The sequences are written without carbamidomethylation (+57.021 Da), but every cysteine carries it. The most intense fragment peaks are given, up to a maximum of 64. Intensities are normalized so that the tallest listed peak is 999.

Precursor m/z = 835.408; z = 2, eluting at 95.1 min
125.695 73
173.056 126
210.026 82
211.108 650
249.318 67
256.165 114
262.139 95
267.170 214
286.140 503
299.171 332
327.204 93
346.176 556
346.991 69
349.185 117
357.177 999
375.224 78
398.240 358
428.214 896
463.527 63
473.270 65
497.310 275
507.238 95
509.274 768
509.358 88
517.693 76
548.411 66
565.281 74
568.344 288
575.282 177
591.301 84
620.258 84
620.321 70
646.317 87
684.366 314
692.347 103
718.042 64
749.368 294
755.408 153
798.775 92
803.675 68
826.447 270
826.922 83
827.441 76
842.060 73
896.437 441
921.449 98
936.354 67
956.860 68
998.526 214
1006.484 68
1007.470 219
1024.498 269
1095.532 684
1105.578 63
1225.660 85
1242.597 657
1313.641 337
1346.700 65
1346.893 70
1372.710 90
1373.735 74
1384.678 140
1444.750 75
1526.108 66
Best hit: (+43.01)-ELAAFAQFGTSELDK
Probability: 90%
Other possibilities: none in contention
Mods: carbamylation on the N-terminus
Calculated monoisotopic mass: 1668.7995 Da
Intensity explained: 49%
Bond coverage: 12 of 14
From protein: ATP synthase subunit alpha (atpA, Q3ZZT9)
Species: Dehalococcoides mccartyi
Observed mass: 1668.801 Da
Order not shown by the fragments: S11-E12, D14-K15
Assignments:
  173.06 b1
  256.17 internal LAA
  262.14 y2
  286.14 b2
  357.18 b3
  375.22 y3
  428.21 b4
  575.28 b5
  591.30 y5
  646.32 b6
  692.35 y6
  749.37 y7
  896.44 y8
  921.45 b8
  1006.48 y9-H2O
  1007.47 y9-NH3
  1024.50 y9
  1095.53 y10
  1242.60 y11
  1313.64 y12
  1384.68 y13

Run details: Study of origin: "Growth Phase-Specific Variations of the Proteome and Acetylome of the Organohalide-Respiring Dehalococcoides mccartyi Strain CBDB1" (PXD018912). In terms of species, the sample is from Dehalococcoides mccartyi CBDB1. Conditions of this sample: strain: CBDB1; material: cells; medium: carbonate-buffered synthetic medium with acetate, hydrogen and 1,2,3-trichlorobenzene. The peptides come from proteins digested with trypsin.